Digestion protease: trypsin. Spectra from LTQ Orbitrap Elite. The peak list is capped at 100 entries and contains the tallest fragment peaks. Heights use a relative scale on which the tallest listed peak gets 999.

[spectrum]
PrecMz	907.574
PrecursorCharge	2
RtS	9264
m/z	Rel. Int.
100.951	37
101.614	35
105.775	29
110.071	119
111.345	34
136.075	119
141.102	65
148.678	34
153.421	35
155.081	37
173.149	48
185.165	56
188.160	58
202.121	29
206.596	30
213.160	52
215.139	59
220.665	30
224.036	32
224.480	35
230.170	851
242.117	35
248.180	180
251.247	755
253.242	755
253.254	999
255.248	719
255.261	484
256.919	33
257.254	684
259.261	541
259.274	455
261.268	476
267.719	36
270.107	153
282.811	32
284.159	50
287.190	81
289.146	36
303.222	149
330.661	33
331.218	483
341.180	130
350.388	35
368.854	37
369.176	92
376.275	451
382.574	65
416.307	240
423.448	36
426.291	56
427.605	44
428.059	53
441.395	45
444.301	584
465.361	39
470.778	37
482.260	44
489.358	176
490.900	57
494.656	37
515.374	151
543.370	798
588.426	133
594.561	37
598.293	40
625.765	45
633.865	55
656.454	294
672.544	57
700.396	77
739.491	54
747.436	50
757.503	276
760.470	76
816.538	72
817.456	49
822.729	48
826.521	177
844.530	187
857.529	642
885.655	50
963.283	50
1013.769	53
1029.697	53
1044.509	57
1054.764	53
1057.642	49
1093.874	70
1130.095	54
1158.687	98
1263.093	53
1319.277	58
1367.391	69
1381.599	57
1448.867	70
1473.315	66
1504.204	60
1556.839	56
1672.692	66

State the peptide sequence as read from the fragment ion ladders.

The neutral mass is 1813.133 Da for the 2+ precursor at m/z 907.574.

y-ion ladder, read starting at the C-terminus, from H2O plus a proton (19.018):
y1 376.275: +357.257 = K(+229.16)
y2 489.358: +113.083 = L/I
y3 588.426: +99.068 = V
y5 760.470: +172.044 = a gap that could be D + G
y6 857.529: +97.059 = P
y8 1057.642: +200.113 = a gap that could be L/I + S, or T + V
y9 1158.687: +101.045 = T
MH+ - last y ion: 655.45 = a gap of unknown composition

b-ion ladder, read starting at the N-terminus, from a single proton (1.007):
b1 331.218: +330.211 = T with the terminal +229.16
b2 444.301: +113.083 = L/I
b3 543.370: +99.069 = V
b4 656.454: +113.084 = L/I
b5 757.503: +101.049 = T
b6 844.530: +87.027 = S

Across the two ladders, b 844.530 to the complement of y 857.529: 113.09 = L/I

Together the steps give [TMT6plex]-TLVLTSLP[172.044]VLK[TMT6plex], with each open stretch written as its mass. L = Leu or Ile.

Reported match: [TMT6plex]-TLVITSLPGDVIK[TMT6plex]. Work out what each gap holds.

- GD: calculated 172.048, observed 172.044
The peptide's calculated mass is 1813.133 Da.

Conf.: 0.99
Explained peaks: 376.275: y1+, 489.358: y2+, 588.426: y3+, 760.470: y5+, 857.529: y6+, 1057.642: y8+, 1158.687: y9+, 331.218: b1+, 444.301: b2+, 543.370: b3+, 656.454: b4+, 757.503: b5+, 844.530: b6+, 426.291: b2-H2O+, 739.491: b5-H2O+, 826.521: b6-H2O+, 303.222: a1+, 416.307: a2+, 515.374: a3+, 816.538: a6+, 270.107: int. PGD, 369.176: int. PGDV, 482.260: int. PGDVI, 230.170: whole tag